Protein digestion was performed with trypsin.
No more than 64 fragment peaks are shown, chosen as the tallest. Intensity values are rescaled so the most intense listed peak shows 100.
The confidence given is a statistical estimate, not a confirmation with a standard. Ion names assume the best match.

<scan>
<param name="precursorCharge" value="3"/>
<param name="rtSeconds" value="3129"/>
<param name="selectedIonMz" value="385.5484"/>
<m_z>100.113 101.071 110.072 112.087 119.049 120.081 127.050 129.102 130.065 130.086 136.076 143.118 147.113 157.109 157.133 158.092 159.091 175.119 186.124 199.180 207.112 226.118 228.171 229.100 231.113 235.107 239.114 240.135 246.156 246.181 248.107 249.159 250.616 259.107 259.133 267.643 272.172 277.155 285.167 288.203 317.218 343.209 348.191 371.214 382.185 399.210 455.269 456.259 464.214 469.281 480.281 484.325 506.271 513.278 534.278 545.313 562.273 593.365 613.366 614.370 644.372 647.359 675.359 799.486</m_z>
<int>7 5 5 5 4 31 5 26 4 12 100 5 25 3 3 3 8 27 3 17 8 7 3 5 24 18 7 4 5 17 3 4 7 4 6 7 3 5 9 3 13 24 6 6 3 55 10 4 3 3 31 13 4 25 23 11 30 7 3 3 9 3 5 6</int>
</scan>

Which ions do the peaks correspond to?
- y1, 147.113
- y2, 246.181
- y3, 317.218
- y4, 480.281
- y5, 593.365
- b2, 285.167
- b3, 399.210
- b4, 562.273
- b5, 675.359
- y1-H2O, 129.102
- y1-NH3, 130.086
- y2-H2O, 228.171
- b3-NH3, 382.185
- a3, 371.214
- a4, 534.278
- a5, 647.359
- int(YA-CO), 207.112
- int(YA), 235.107
- int(YL-CO), 249.159
- int(YL), 277.155
- int(LYA), 348.191
- immonium Q, 101.071
- immonium R-NH3, 112.087
- immonium Y, 136.076

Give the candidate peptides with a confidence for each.
RQNYLYAVK
Reliability: 99%
Alternative assignments: none close

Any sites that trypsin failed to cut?
1 missed: after R1.